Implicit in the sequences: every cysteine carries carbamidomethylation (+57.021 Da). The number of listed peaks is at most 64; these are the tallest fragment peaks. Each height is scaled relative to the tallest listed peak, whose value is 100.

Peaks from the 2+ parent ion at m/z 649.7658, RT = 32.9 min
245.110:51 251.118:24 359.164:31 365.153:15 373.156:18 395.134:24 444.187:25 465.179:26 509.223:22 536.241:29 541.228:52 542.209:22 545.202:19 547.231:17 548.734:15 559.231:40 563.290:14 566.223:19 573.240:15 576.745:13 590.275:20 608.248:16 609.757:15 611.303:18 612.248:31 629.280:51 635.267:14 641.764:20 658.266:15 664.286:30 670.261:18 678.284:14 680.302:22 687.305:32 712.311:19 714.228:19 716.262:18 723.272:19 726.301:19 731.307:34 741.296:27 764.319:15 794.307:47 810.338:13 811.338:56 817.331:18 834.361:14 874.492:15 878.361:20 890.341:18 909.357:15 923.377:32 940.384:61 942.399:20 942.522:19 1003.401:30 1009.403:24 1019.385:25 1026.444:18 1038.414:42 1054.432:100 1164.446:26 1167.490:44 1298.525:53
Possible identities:
#1 MFDAFQAENPE - 99%
Mods: none
Molecular formula: C57H79N13O20S
Calculated monoisotopic mass: 1297.5285 Da
Backbone bonds with an ion: 7 of 10
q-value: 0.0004
Precursor neutral mass: 1297.517 Da
Cleavage: one end was not made by the enzyme
Matched peaks:
245.11 y2
251.12 a2
465.18 b4
541.23 y5-H2O
542.21 y5-NH3
559.23 y5
612.25 b5
670.26 y6-NH3
687.31 y6
723.27 b6-NH3
794.31 b7-NH3
811.34 b7
817.33 y7-NH3
834.36 y7
923.38 b8-NH3
940.38 b8
1003.40 y9-NH3
1054.43 b9
1167.49 y10
1298.53 parent

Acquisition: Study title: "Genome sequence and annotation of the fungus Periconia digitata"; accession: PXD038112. Species: Periconia digitata. Sample details: strain: Y3 (CNCM I-4278); material: mycelium. Proteins were digested with trypsin. These spectra were measured on timsTOF Pro.